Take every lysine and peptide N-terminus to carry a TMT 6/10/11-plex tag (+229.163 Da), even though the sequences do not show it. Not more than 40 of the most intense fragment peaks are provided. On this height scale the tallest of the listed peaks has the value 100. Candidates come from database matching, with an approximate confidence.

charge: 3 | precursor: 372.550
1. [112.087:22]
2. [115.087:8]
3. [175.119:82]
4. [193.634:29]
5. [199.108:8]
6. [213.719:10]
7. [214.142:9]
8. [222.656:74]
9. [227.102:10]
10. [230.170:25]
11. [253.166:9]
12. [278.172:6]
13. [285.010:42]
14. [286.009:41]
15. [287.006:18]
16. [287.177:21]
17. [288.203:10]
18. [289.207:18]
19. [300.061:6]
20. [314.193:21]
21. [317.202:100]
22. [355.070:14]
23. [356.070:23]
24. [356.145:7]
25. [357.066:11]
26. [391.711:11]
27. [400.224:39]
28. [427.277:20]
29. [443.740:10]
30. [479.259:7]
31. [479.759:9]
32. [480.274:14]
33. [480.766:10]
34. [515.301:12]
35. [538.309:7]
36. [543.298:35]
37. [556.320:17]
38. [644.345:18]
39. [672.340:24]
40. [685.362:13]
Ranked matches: {"SPEEIRR": "50%", "SPEELRR": "50%"}
The sequence fits with Ile and with Leu.
Neutral mass: 1114.628 Da
Fragment annotation, taking the likeliest candidate:
112.087	immonium R-NH3
175.119	y1
199.108	internal PE-CO
214.142	y3-NH3++
222.656	y3++
227.102	internal PE
230.170	intact tag
278.172	y4-H2O++
287.177	y4++
289.207	a1
314.193	y2-NH3
317.202	b1
356.145	internal PEE
391.711	y6-NH3++
400.224	y6++
427.277	y3-NH3
515.301	a3
543.298	b3
556.320	y4-NH3
644.345	a4
672.340	b4
685.362	y5-NH3

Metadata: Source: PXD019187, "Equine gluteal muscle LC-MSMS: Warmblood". The sample was taken from Equus caballus. Snap-frozen gluteal muscle in RIPA buffer; FASP trypsin digest; C18 desalting; TMT10 labelling, pooled; OFFGEL fractionation into 12 fractions; EASY-nLC 1200 C18 nano-LC; Q Exactive HF-X, top 20 HCD. Experimental condition: strain: Warmblood; material: gluteus medius muscle; mixed groups: myofibrillar myopathy and control horses in one TMT10 set; extract: RIPA buffer protein extract, tryptic peptides. Peptides were generated by digestion with trypsin.